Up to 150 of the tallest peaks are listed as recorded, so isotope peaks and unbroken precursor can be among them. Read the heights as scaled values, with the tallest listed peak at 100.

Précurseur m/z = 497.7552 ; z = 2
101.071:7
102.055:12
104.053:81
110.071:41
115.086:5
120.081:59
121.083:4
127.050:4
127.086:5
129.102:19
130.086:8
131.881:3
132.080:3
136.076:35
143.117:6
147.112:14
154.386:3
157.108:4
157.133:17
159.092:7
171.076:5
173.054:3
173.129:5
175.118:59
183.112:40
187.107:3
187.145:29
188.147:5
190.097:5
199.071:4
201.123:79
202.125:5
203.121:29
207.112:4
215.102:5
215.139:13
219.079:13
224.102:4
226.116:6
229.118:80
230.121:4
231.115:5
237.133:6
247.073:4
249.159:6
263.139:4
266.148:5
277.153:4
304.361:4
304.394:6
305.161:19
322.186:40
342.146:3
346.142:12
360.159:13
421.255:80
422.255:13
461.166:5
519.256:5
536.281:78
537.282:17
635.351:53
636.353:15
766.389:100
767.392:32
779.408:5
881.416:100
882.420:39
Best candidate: IDMVDVFR
ID confidence: confident, 99%
Could also be: none close
Modifications: none | Molecular formula: C44H71N11O13S | Error: +0.5 ppm | Bonds covered: 7 of 7 | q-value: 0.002 | Order not fixed by the main ion series: none
Annotation: imm(M) = 104.05, imm(F) = 120.08, imm(F) M+1 = 121.08, y1-H2O = 157.11, y1 = 175.12, int(VD-CO) = 187.11, a2 = 201.12, a2 M+1 = 202.13, int(MV-CO) = 203.12, int(VD) = 215.10, int(DM-CO) = 219.08, b2 = 229.12, b2 M+1 = 230.12, int(MV) = 231.12, int(DM) = 247.07, y2-NH3 = 305.16, y2 = 322.19, b3-H2O = 342.15, int(DMV) = 346.14, b3 = 360.16, y3 = 421.26, y3 M+1 = 422.26, int(DMVD) = 461.17, y4-NH3 = 519.26, y4 = 536.28, y4 M+1 = 537.28, y5 = 635.35, y5 M+1 = 636.35, y6 = 766.39, y6 M+1 = 767.39, y7 = 881.42, y7 M+1 = 882.42

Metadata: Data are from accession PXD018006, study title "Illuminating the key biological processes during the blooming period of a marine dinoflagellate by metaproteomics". The sample analysed here came from Prorocentrum donghaiense. Conditions of this sample: material: cells (field phytoplankton); setting: coastal sea, dinoflagellate bloom area; extract: tryptic peptides, high-pH reversed-phase fraction. Enzyme used for proteolysis: trypsin. Acquisition: HCD on Q Exactive HF.